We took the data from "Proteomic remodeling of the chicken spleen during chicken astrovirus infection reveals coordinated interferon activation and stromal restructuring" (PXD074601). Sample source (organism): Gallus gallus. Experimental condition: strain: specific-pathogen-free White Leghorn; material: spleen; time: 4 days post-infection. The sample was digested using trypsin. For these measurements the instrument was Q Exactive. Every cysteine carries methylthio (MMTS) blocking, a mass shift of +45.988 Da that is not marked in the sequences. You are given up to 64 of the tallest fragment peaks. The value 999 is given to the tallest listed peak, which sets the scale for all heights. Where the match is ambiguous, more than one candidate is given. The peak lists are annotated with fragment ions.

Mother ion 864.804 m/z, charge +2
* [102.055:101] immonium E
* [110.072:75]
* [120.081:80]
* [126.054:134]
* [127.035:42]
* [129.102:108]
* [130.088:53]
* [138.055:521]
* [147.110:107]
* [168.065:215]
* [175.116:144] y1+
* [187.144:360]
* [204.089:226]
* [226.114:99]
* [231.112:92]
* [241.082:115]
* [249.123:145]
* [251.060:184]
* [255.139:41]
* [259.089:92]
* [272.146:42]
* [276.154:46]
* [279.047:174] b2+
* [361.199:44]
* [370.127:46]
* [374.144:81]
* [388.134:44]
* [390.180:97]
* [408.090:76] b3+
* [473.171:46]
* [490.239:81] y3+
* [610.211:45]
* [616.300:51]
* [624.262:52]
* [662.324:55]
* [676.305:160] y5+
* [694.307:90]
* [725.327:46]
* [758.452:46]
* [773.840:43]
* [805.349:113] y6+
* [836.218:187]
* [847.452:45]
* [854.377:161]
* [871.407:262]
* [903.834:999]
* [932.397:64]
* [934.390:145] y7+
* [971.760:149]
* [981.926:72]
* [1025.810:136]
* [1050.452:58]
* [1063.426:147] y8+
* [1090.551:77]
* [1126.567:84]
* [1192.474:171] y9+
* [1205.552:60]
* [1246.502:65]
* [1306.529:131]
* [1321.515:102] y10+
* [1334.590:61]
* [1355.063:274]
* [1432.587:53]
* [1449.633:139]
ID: CEEEEEEEGEWER
How sure: high, 99%
Calculated monoisotopic mass: 1727.5927 Da; Cleavages seen: 9 of 12; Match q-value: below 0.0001; Source protein: Eukaryotic translation initiation factor 3 subunit C N-terminal domain-containing protein (A0A8V0X7S3); Residues: 151-163; Precursor neutral mass: 1727.593 Da; Residues the ladder does not order: C1-E2, G9-E10, W11-E12